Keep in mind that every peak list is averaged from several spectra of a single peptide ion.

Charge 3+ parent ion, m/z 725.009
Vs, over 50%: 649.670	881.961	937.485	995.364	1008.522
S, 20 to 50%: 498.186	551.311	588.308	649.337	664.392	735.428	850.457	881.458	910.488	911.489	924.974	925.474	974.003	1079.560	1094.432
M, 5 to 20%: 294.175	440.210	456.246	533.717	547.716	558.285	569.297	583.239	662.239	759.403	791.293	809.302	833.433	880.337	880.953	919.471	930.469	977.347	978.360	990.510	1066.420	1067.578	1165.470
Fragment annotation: 294.175 -> y2 | 551.311 -> y5 | 664.392 -> y6 | 735.428 -> y7 | 850.457 -> y8 | 937.485 -> y9 | 1008.522 -> y10 | 1079.560 -> y11 | 662.239 -> b5 | 809.302 -> b6 | 880.337 -> b7 | 995.364 -> b8 | 498.186 -> b8++ | 1094.432 -> b9 | 547.716 -> b9++ | 1165.470 -> b10 | 583.239 -> b10++ | 833.433 -> y8-NH3 | 919.471 -> y9-H2O | 990.510 -> y10-H2O | 791.293 -> b6-H2O | 977.347 -> b8-H2O | 978.360 -> b8-H2O iso1
Candidates, best first:
1. EKEDC[+57.0215]FADVAASDALSAVFK (99%)
Elemental formula: C94H145N23O34S
Calculated mass: 2172.0045 Da
Share of listed intensity explained: 54%
Bonds covered: 12 of 19
Residues whose order the peaks leave open: E1-C5, S16-V18, F19-K20

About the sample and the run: Sampled organism(s): Zea mays. Precursors were fragmented using CID.